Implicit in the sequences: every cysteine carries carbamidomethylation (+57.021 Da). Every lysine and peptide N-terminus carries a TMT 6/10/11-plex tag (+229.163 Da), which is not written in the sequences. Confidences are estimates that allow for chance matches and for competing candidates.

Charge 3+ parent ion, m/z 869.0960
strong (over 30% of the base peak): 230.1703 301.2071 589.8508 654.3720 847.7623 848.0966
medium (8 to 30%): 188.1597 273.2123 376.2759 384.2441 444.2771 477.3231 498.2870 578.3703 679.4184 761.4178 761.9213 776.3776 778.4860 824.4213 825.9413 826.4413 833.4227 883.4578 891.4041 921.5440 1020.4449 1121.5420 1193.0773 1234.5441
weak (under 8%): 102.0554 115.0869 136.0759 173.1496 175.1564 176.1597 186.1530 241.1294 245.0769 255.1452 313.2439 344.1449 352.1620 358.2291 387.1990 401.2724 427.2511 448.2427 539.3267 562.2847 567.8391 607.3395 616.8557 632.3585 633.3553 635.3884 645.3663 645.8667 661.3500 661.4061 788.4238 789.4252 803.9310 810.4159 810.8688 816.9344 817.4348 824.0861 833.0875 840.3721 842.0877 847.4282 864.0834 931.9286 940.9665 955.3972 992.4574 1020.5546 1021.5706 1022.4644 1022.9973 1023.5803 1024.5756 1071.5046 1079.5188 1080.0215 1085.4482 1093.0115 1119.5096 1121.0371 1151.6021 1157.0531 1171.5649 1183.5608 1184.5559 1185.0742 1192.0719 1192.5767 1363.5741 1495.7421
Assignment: AM[Oxidation]NYDDEVDETRE[Methyl]VTTTK [85%]; else another sequence or form [15%]
Modified residues: oxidation on M2 and methylation on E13
Chemical formula: C103[13C]8H179N25[15N]2O42S
Calculated mass: 2604.2631 Da
Precursor error: +1.2 ppm
Protein match: Titin (Ttn, A2ASS6)
Fragment assignments: 376.2759 -> y1+ | 477.3231 -> y2+ | 578.3703 -> y3+ | 679.4184 -> y4+ | 778.4860 -> y5+ | 921.5440 -> y6+ | 539.3267 -> y7++ | 589.8508 -> y8++ | 654.3720 -> y9++ | 761.4178 -> y11++ | 825.9413 -> y12++ | 883.4578 -> y13++ | 940.9665 -> y14++ | 1079.5188 -> y16++ | 301.2071 -> b1+ | 448.2427 -> b2+ | 562.2847 -> b3+ | 840.3721 -> b5+ | 955.3972 -> b6+ | 661.4061 -> y4-H2O+ | 645.3663 -> y9-H2O++ | 816.9344 -> y12-H2O++ | 817.4348 -> y12-NH3++ | 384.2441 -> b2-CH4SO+ | 498.2870 -> b3-CH4SO+ | 661.3500 -> b4-CH4SO+ | 776.3776 -> b5-CH4SO+ | 891.4041 -> b6-CH4SO+ | 1020.4449 -> b7-CH4SO+ | 1119.5096 -> b8-CH4SO+ | 1234.5441 -> b9-CH4SO+ | 273.2123 -> a1+ | 847.7623 -> precursor-CH4SO+++ | 344.1449 -> internal DEV | 387.1990 -> internal ETR | 102.0554 -> E immonium | 136.0759 -> Y immonium | 230.1703 -> cleaved tag | 645.8667 -> y9-H2O++ isotope | 761.9213 -> y11++ isotope | 826.4413 -> y12++ isotope | 848.0966 -> precursor-CH4SO+++ isotope

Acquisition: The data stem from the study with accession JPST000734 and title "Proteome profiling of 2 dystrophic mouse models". Sample origin: Mus musculus. Sample conditions: strain: C57BL/6 background; material: tibialis anterior muscle; health: mixed: healthy and Duchenne muscular dystrophy models; time: 80 weeks of age; multiplexed genotypes: wild type, mdx, mdx52 (3 mice each); fraction: IEF fraction 26. The peptides result from digestion with trypsin. Acquired on Q Exactive with HCD.